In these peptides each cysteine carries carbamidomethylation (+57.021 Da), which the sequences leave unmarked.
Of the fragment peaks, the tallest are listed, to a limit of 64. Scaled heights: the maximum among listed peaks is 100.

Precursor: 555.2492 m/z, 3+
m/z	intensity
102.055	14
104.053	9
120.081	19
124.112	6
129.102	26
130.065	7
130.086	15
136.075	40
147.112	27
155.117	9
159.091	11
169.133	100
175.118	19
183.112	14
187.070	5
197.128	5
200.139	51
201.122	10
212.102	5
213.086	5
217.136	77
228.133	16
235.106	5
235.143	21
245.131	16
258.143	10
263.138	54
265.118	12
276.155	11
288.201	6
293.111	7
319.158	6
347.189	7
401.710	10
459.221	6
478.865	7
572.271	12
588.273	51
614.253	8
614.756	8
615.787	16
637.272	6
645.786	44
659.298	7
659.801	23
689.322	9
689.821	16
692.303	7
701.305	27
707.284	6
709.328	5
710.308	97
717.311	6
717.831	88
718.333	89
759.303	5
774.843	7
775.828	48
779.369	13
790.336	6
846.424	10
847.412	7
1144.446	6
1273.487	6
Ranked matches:
1) LMEN[+0.9840]GRWDEANAEK | almost certain
Mods: deamidation on N4 | Formula: C69H106N20O26S | Theoretical neutral mass: 1662.7308 Da | Share of listed intensity explained: 38% | Protein match: Oxysterol-binding protein 1 (OSBP, P22059) | Residues: 723-736 | Organism: Homo sapiens | Neutral mass: 1662.726 Da | Order taken from the database: G5-N11
Fragment annotation: 710.308 is y(12)++, 217.136 is a(2), 588.273 is y(10)++, 775.828 is y(13)++, 645.786 is y(11)++, 147.112 is y(1), 701.305 is y(12)-H2O++, 129.102 is y(1)-H2O, 245.131 is b(2), 130.086 is y(1)-NH3, 102.055 is imm(E), 159.091 is imm(W), 276.155 is y(2), 258.143 is y(2)-H2O, 104.053 is imm(M), 347.189 is y(3), 637.272 is y(11)-NH3++

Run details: The sample was sourced from Homo sapiens. Proteolysis was carried out with trypsin. For these spectra the fragmentation method was HCD.